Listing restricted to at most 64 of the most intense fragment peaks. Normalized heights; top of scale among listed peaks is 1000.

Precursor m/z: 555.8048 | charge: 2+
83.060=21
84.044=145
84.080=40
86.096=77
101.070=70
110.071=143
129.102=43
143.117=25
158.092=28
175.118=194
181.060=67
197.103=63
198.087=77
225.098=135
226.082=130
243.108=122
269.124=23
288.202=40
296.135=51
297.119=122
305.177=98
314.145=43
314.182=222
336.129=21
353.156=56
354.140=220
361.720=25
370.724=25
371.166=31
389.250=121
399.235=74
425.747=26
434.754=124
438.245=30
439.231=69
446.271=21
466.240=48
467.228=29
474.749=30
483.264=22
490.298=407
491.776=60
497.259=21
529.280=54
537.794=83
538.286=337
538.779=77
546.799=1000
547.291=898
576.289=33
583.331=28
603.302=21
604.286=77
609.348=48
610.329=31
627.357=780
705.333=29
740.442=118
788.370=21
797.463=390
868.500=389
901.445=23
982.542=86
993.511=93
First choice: QNAGIHTTIR
Estimated confidence: very high, 99%
Elemental formula: C46H79N17O15 | Explained intensity: 84% | Organism: Pisum sativum
Ions assigned: 546.799 precursor-H2O(2+), 547.291 precursor-NH3(2+), 627.357 y5, 490.298 y4, 797.463 y7, 868.500 y8, 314.182 y5(2+), 354.140 b4-NH3, 175.118 y1, 84.044 Q-NH3 immonium, 110.071 H immonium, 225.098 b2-H2O, 226.082 b2-NH3, 434.754 y8(2+), 297.119 b3-NH3, 243.108 b2, 389.250 y3, 740.442 y6, 305.177 y5-H2O(2+), 982.542 y9, 86.096 L/I immonium, 604.286 b6-NH3, 399.235 y7(2+), 101.070 a1, 491.776 y9(2+), 353.156 b4-H2O, 296.135 b3-H2O, 466.240 b5-H2O, 609.348 y5-H2O, 314.145 b3, 288.202 y2, 610.329 y5-NH3, 371.166 b4, 705.333 b7-NH3, 467.228 b5-NH3, 158.092 y1-NH3, 425.747 y8-H2O(2+), 361.720 y6-H2O(2+), 370.724 y6(2+), 483.264 y9-NH3(2+), 603.302 b6-H2O

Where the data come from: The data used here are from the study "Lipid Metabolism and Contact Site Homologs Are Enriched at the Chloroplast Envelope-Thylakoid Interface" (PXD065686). The sample is from Lathyrus oleraceus. Experimental condition: material: chloroplast membrane fraction; extract: sucrose gradient membrane fraction, in-gel tryptic digest. The protein sample was treated with trypsin for digestion. Measurements were performed with Orbitrap Eclipse as the instrument.